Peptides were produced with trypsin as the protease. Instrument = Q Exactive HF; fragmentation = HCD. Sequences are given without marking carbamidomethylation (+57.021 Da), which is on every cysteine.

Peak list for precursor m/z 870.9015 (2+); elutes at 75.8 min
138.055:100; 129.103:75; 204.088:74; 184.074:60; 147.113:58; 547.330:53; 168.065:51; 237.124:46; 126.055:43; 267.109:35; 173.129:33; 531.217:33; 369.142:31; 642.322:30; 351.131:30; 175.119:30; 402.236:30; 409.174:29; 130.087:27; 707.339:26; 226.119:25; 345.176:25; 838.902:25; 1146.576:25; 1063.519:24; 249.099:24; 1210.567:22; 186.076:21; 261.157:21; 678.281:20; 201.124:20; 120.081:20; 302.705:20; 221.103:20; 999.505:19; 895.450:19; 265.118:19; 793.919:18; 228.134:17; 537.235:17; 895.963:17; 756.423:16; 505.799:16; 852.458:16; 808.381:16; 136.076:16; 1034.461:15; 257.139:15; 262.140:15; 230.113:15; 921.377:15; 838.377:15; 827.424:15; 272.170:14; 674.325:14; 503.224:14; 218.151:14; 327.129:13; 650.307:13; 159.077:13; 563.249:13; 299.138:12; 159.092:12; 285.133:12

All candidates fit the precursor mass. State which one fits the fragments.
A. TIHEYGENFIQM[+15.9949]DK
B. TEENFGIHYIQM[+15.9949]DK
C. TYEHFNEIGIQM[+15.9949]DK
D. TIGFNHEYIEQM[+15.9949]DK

C, sequence TYEHFNEIGIQM[+15.9949]DK.

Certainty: 0.99
Peaks accounted for:
120.08 → Imm-F
129.10 → y(1)-18
130.09 → y(1)-17
136.08 → Imm-Y
147.11 → y(1)
237.12 → a(2)
262.14 → y(2)
265.12 → b(2)
345.18 → y(3)-64
409.17 → y(3)
503.22 → a(4)
531.22 → b(4)
537.24 → y(4)
642.32 → y(11)-64^2+
650.31 → y(5)
674.33 → y(11)^2+
678.28 → b(5)
707.34 → y(6)
756.42 → y(7)-64
838.90 → p-64^2+
921.38 → b(7)
999.51 → y(9)-64
1034.46 → b(8)
1063.52 → y(9)
1146.58 → y(10)-64
1210.57 → y(10)